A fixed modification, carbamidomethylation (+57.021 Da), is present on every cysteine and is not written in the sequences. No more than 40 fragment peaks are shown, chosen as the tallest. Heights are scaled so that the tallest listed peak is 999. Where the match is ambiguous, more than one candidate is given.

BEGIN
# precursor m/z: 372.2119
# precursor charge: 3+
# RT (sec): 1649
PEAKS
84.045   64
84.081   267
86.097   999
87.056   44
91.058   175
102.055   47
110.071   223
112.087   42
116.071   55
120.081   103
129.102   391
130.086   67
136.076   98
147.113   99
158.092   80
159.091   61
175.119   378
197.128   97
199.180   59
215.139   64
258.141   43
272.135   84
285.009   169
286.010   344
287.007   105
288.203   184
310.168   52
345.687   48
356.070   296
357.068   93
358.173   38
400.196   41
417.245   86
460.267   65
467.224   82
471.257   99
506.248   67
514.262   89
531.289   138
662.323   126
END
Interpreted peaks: 175.12 y1; 288.20 y2; 417.25 y3; 531.29 y4; 471.26 b4; 158.09 y1-NH3; 514.26 y4-NH3; 358.17 int(KND); 84.05 Imm-E-H2O; 84.08 Imm-K-NH3; 86.10 Imm-L/I; 87.06 Imm-N; 102.06 Imm-E; 112.09 Imm-R-NH3
Candidates:
1. LKNDLNELR (98%)
Modifications: none
Error: -0.3 ppm
Explained intensity: 45%
Backbone bonds with an ion: 5 of 8

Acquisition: The biological source of the sample is Homo sapiens. Cleaved with trypsin. MS instrument: Q Exactive HF | fragmentation: HCD.